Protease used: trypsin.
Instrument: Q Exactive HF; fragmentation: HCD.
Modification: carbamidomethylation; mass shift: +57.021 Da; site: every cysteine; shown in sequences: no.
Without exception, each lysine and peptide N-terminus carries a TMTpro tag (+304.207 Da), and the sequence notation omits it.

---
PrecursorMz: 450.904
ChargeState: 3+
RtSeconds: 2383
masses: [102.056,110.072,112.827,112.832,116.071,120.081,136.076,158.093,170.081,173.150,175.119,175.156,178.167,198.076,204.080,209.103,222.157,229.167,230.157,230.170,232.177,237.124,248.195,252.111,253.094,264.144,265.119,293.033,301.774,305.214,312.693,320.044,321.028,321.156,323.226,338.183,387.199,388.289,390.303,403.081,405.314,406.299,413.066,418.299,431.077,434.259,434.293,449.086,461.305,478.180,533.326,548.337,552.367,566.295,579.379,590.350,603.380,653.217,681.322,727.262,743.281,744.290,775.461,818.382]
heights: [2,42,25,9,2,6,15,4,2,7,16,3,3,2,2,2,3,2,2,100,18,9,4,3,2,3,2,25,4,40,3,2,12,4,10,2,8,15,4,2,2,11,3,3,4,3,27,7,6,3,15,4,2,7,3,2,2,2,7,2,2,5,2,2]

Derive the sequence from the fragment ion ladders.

The precursor appears at m/z 450.904 with charge 3+; its neutral mass is 1349.690 Da.

y series from the C-terminal end, starting value H2O + H+ (19.018):
y1 175.119: +156.101 = R
y2 338.183: +163.064 = Y
y4 566.295: +228.112 = a gap that may be D + L/I, or E + V, or M + P (this step gives no order)
y5 681.322: +115.027 = D
y6 818.382: +137.060 = H
Subtract the last y ion from the whole peptide (MH+): 532.32 = a gap that may be D + L/I, or E + V, or M + P, after taking off the terminal +304.21 (this step gives no order)

b series read N-terminus first; origin at a proton (1.007):
b1 418.299: +417.292 = L/I with the terminal +304.21
b2 533.326: +115.027 = D

That gives LDHD{228.112}YR; these steps do not settle the rest. Read L as L or I.

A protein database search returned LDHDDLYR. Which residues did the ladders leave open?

- DL: calculated 228.111, observed 228.112
Its calculated mass is 1349.690 Da, and the precursor gives 1349.690.

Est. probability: 0.99
Ions assigned: 110.07 -> imm H, 136.08 -> imm Y, 158.09 -> y1-NH3, 175.12 -> y1, 305.21 -> tag ion, 321.16 -> y2-NH3, 338.18 -> y2, 390.30 -> a1, 418.30 -> b1, 533.33 -> b2, 566.30 -> y4, 681.32 -> y5, 818.38 -> y6